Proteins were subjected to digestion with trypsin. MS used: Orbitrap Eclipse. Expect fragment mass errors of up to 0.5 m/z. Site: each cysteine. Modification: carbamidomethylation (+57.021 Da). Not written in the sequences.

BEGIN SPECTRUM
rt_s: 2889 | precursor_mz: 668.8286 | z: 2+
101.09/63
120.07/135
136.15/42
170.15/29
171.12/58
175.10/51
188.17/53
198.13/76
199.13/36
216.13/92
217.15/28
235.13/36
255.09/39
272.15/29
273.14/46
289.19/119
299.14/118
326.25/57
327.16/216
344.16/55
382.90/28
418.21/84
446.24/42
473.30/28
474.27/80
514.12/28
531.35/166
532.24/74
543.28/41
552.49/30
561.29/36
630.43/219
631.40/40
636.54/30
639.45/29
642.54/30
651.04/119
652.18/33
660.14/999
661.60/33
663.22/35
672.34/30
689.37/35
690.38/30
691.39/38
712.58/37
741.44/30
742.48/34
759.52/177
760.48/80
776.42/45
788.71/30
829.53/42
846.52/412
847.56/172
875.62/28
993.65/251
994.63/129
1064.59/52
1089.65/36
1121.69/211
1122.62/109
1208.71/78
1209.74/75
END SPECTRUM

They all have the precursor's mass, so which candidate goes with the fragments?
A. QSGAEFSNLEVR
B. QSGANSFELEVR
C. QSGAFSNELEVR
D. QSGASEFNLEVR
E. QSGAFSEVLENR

Best fit: E

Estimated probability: 99%
Ions assigned: 660.14 = precursor-H2O²⁺, 846.52 = y7, 993.65 = y8, 630.43 = y5, 327.16 = b4-NH3, 1121.69 = y10, 759.52 = y6, 847.56 = y7+i, 531.35 = y4, 120.07 = F immonium, 994.63 = y8+i, 289.19 = y2, 1122.62 = y10+i, 216.13 = b2, 418.21 = y3, 474.27 = b5-NH3, 760.48 = y6+i, 1208.71 = y11, 198.13 = b2-H2O, 1209.74 = y11+i, 532.24 = y4+i, 101.09 = a1, 326.25 = b4-H2O, 344.16 = b4, 188.17 = a2, 1064.59 = y9, 175.10 = y1, 273.14 = b3, 829.53 = y7-NH3, 631.40 = y5+i, 255.09 = b3-H2O, 689.37 = b7-H2O, 742.48 = y6-NH3, 741.44 = y6-H2O, 272.15 = y2-NH3, 473.30 = b5-H2O